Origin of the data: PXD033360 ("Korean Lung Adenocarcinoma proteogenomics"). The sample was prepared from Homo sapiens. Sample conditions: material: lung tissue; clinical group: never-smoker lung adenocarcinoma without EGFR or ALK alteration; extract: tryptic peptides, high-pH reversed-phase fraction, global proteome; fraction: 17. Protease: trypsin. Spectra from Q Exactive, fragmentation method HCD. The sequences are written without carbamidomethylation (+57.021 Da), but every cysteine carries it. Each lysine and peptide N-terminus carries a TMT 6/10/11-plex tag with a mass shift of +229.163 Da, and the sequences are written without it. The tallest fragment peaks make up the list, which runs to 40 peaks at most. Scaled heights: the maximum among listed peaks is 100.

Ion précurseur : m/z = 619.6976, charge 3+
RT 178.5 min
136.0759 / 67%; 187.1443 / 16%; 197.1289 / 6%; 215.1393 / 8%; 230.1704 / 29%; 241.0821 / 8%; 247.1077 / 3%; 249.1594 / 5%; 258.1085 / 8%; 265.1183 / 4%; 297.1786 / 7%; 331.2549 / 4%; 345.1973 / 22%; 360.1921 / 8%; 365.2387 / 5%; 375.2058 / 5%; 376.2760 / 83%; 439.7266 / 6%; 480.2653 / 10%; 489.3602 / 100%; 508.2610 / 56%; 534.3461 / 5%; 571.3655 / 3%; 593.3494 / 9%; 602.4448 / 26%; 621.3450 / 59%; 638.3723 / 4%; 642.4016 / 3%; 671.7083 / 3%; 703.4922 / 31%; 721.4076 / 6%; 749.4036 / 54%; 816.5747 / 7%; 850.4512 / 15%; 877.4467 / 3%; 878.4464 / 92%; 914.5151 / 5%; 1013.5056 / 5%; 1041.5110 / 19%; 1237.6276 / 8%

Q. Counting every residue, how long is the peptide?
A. 11 residues.

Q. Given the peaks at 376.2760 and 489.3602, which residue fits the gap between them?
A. The gap comes to 113.0842. The residue that fits is leucine or isoleucine (L/I), residue mass 113.0841.

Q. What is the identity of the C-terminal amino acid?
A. The residue is lysine (K).

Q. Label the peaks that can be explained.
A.
y1 +K 376.2760
y2 +L 489.3602
y3 +L 602.4448
y4 +T 703.4922
y5 +L 816.5747
b1 +D 345.1973
b2 +Y 508.2610
b3 +I 621.3450
b4 +Q 749.4036
b5 +E 878.4464
b6 +Y 1041.5110
b8-H2O 1237.6276
a2 480.2653
a3 593.3494
a4 721.4076
a5 850.4512
internal LT-CO 187.1443
internal LT-H2O 197.1289
internal LT 215.1393
internal QE 258.1085
immonium Y 136.0759
whole tag 230.1704

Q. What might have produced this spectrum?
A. DYIQEYLTLLK
Estimated confidence: confident

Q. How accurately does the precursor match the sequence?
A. Taking 619.6973 as the calculated m/z, the error equals +0.5 ppm.

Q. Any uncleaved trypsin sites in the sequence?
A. None present.